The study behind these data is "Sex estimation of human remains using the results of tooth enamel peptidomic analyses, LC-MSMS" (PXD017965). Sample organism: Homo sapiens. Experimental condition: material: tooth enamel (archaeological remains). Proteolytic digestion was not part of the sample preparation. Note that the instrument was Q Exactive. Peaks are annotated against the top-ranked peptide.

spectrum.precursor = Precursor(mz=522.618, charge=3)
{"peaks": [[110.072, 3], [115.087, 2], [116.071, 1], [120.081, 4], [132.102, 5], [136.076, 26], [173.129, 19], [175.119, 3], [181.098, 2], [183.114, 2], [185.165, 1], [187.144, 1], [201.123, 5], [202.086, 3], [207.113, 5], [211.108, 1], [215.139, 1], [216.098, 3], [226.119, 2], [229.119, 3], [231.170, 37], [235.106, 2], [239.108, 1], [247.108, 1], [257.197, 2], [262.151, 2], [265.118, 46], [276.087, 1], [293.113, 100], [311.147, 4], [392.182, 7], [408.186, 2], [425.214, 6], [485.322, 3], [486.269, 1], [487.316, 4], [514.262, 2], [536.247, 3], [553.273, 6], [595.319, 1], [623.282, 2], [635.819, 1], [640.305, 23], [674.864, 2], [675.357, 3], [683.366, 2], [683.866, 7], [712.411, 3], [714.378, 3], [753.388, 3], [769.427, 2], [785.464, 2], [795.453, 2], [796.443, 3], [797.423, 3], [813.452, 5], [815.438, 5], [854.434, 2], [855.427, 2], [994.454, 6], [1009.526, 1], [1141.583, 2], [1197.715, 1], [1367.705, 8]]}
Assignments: 136.076 immonium Y | 640.305 y(5) | 173.129 a(2) | 425.214 y(3) | 553.273 y(4) | 201.123 b(2) | 813.452 b(7) | 175.119 y(1) | 753.388 y(6) | 712.411 b(6) | 536.247 y(4)-NH3 | 785.464 a(7) | 623.282 y(5)-NH3 | 795.453 b(7)-H2O | 262.151 y(2) | 683.366 y(11)++ | 854.434 y(7) | 408.186 y(3)-NH3 | 183.114 b(2)-H2O
Top hit: SLQRLNTLSQYSR
Probability correct: 0.99
Close rivals: none
Modified residues: none | Chemical formula: C66H112N22O22 | Theoretical neutral mass: 1564.8322 Da | Explained intensity: 28% | Bonds covered: 8 of 12 | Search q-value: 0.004 | Precursor neutral mass: 1564.832 Da | Order taken from the database: S1-L2, Q3-N6